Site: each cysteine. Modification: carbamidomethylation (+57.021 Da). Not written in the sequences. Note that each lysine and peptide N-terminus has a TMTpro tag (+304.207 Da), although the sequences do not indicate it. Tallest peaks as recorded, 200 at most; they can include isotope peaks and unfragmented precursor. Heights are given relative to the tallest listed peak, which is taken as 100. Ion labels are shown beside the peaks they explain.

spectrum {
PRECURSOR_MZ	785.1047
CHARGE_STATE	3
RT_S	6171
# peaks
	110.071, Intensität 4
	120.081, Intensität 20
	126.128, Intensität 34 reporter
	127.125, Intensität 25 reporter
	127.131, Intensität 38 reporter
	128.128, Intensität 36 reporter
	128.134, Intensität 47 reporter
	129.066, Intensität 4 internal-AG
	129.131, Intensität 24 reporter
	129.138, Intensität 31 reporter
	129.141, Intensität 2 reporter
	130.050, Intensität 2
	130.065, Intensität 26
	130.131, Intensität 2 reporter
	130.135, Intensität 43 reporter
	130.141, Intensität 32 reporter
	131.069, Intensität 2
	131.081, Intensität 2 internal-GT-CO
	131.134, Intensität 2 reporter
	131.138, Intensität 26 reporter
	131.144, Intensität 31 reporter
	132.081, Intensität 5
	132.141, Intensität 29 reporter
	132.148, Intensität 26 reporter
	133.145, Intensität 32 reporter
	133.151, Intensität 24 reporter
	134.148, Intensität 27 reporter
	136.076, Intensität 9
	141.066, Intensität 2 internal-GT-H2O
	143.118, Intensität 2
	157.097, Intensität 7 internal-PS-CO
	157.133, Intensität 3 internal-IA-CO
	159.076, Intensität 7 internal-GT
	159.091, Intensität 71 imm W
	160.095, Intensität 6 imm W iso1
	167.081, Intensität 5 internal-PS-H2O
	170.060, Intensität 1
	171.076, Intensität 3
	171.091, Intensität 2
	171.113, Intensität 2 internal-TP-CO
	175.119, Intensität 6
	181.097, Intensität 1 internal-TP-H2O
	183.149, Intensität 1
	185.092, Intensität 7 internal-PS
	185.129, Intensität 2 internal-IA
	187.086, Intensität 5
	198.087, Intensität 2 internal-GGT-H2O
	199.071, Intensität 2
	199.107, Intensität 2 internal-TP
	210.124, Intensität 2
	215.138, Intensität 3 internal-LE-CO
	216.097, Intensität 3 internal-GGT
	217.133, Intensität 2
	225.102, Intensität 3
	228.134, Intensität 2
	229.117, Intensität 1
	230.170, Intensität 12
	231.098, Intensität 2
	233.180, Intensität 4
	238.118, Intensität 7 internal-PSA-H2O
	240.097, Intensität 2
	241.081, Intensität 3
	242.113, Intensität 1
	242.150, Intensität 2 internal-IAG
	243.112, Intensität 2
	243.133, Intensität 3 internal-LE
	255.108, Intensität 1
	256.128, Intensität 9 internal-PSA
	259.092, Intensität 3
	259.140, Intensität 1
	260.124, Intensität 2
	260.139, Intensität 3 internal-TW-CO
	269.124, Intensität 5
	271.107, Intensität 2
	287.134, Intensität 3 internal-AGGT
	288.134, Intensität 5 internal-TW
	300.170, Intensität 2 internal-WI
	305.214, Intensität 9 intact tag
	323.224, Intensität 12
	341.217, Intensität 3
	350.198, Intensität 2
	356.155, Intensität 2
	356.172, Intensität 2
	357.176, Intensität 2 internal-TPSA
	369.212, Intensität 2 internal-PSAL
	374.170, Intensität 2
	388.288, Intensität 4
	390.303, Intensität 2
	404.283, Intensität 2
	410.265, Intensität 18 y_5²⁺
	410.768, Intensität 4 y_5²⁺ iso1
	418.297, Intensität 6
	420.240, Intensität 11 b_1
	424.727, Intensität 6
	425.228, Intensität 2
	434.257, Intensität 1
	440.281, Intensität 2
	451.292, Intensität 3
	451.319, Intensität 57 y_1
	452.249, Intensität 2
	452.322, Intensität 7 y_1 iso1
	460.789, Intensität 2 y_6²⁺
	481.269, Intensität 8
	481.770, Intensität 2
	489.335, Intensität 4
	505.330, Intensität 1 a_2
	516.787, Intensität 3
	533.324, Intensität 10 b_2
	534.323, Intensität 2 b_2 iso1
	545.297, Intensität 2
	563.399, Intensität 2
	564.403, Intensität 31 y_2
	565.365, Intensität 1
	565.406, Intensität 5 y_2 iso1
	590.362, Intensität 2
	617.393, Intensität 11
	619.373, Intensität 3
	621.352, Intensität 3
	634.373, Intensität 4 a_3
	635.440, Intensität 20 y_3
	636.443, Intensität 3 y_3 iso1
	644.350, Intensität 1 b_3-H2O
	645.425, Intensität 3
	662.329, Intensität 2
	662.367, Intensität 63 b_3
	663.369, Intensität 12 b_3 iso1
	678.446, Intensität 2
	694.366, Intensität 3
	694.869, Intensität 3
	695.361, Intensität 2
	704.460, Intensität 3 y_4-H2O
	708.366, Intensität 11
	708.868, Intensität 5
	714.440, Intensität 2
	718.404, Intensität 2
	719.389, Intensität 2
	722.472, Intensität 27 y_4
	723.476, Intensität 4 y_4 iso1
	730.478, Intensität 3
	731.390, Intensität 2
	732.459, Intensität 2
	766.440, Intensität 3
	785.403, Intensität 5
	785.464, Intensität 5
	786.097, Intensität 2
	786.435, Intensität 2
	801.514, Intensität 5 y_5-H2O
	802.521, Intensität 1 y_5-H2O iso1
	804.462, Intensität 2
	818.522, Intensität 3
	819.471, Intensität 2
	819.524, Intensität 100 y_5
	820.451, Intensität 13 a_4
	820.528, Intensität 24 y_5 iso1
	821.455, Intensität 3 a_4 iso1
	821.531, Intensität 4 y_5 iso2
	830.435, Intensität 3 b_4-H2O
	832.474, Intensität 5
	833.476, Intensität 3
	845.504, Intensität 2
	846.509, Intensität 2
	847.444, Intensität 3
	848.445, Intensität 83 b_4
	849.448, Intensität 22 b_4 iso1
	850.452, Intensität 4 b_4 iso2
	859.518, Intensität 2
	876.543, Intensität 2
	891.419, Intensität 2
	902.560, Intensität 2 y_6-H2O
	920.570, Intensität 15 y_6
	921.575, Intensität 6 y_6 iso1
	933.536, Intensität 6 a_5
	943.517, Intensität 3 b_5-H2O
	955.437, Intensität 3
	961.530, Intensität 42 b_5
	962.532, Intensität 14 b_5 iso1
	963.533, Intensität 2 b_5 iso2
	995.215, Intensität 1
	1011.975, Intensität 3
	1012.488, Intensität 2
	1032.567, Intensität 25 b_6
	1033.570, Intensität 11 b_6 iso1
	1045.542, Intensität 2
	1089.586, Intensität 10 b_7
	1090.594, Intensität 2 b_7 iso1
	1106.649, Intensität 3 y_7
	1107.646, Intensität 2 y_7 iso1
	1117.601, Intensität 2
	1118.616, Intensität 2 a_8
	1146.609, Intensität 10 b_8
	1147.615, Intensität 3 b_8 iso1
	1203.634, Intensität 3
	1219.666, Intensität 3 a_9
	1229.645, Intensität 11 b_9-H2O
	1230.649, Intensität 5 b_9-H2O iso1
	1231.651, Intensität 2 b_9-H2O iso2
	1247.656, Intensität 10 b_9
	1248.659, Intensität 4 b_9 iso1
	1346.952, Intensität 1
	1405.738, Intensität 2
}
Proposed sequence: N[Deamidated]LEWIAGGTWTPSALK (0.99)
Modifications: deamidation on N1; Theoretical neutral mass: 2352.2975 Da; Precursor mass error: -2.2 ppm; Matched intensity: 81%; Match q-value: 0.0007; Observed mass: 2352.292 Da; Stretches of unproven order: none

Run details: The sample was sourced from Homo sapiens. For digestion, trypsin was used. Instrument and fragmentation method: Orbitrap Exploris 480, HCD.